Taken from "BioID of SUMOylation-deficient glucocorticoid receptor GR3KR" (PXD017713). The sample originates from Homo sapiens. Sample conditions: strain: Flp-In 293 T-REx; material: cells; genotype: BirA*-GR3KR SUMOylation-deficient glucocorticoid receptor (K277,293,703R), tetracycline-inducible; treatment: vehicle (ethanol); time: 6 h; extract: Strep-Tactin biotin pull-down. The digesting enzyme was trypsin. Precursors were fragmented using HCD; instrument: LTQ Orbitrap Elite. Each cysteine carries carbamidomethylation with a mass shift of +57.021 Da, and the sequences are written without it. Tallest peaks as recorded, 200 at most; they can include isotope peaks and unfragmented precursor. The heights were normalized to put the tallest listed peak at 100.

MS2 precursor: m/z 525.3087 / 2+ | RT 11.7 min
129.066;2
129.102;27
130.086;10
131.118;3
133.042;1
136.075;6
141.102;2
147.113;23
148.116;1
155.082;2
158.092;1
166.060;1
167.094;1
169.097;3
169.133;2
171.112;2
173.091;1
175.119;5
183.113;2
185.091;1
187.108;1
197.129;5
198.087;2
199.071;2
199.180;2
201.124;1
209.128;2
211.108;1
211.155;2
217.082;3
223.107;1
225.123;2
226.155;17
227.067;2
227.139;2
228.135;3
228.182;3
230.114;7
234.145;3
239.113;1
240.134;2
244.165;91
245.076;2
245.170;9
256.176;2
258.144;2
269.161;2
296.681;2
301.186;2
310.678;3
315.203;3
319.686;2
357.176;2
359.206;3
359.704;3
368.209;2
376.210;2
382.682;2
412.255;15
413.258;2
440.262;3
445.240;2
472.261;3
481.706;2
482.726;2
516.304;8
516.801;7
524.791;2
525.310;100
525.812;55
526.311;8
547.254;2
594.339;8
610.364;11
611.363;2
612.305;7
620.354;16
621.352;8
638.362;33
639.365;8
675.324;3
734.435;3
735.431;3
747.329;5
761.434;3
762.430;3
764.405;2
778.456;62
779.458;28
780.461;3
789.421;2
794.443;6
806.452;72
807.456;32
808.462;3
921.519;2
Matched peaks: {"147.113": "y1", "244.165": "y2", "315.203": "y3", "412.255": "y4", "794.443": "y8", "256.176": "b2", "440.262": "b4", "269.161": "b5(2+)", "638.362": "b6", "319.686": "b6(2+)", "368.209": "b7(2+)", "806.452": "b8", "129.102": "y1-H2O", "130.086": "y1-NH3", "226.155": "y2-H2O", "227.139": "y2-NH3", "620.354": "b6-H2O", "310.678": "b6-H2O(2+)", "359.206": "b7-H2O(2+)", "789.421": "b8-NH3", "228.182": "a2", "610.364": "a6", "778.456": "a8", "516.304": "parent-H2O(2+)", "525.310": "parent(2+)", "141.102": "int PA-CO", "169.097": "int PA", "169.133": "int VP-CO", "185.091": "int PS", "197.129": "int VP", "148.116": "y1+i", "245.170": "y2+i", "413.258": "y4+i", "516.801": "parent-H2O(2+)+i", "525.812": "parent(2+)+i", "526.311": "parent(2+)+2i", "611.363": "a6+i", "621.352": "b6-H2O+i", "639.365": "b6+i", "779.458": "a8+i", "780.461": "a8+2i", "807.456": "b8+i", "808.462": "b8+2i"}
Match: RVPSPTPAPK
Chance of being right: 99%
Also possible: none found
Mass error: -0.1 ppm
Share of listed intensity explained: 84%
Bond coverage: 7 of 9
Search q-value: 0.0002
Protein: Serine/arginine repetitive matrix protein 2 (SRRM2, Q9UQ35)
Protein positions: 2578-2587
Taxon: Homo sapiens
Stretches of unproven order: R1-V2, P3-S4